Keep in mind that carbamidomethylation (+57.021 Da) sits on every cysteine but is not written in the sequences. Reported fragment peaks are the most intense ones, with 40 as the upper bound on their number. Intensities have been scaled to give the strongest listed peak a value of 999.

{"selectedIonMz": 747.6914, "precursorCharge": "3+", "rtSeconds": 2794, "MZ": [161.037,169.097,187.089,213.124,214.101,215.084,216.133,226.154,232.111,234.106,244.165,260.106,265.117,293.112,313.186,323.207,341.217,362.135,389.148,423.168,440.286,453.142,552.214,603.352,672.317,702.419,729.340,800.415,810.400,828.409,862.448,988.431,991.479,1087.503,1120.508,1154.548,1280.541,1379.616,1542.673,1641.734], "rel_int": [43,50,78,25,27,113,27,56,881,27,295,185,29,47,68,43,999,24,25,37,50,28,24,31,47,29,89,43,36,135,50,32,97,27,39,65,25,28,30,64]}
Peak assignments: 216.133 is int(SK) | 226.154 is y2-H2O+ | 232.111 is a2+ | 244.165 is y2+ | 260.106 is b2+ | 265.117 is int(YE-CO) | 293.112 is int(YE) | 313.186 is int(PSK) | 323.207 is y3-H2O+ | 341.217 is y3+ | 389.148 is int(ECV) | 423.168 is int(CVY) | 440.286 is y4+ | 453.142 is int(YEC) | 552.214 is int(VYEC) | 603.352 is y5+ | 672.317 is int(PSKTEE) | 702.419 is y6+ | 862.448 is y7+ | 988.431 is b9+ | 991.479 is y8+ | 1087.503 is b10+ | 1154.548 is y9+ | 1379.616 is b12+
What it could be:
1) CVPSKTEEGVYECVYVPPK (0.99)
Modifications: only the fixed ones; Chemical formula: C99H153N23O32S2; Theoretical neutral mass: 2240.0493 Da; Error: +1.4 ppm; Share of listed intensity explained: 79%; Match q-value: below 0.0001; Protein match: Uncharacterized protein (DPMN_118122, A0A9D4JN80); Location: 305-323; Species: Dreissena polymorpha; Observed mass: 2240.052 Da

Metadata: The origin of the sample is Dreissena polymorpha. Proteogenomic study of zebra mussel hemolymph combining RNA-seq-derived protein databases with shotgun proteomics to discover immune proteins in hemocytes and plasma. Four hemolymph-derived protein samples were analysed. The protease used was trypsin. Instrument used: Q Exactive.